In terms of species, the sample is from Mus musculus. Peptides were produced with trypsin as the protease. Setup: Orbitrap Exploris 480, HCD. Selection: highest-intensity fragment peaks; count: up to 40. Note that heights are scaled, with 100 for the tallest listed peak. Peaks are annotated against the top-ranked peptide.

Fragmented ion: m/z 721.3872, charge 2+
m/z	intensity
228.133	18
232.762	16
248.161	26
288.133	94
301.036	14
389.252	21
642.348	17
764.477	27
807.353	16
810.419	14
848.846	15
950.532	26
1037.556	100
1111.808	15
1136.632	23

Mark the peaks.
389.252 y3; 764.477 y6; 950.532 y8; 1037.556 y9; 1136.632 y10; 642.348 y11^2; 288.133 b3-H2O

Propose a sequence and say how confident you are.
GTFVSGEYLVNKK
Confidence: 0.99
Lower-ranked matches: nothing close

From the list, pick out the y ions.
y3, y6, y8, y9, y10 and y11.

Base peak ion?
The ion observed at m/z 1037.556 is y9. It represents the last 9 residues (SGEYLVNKK), charge 1+.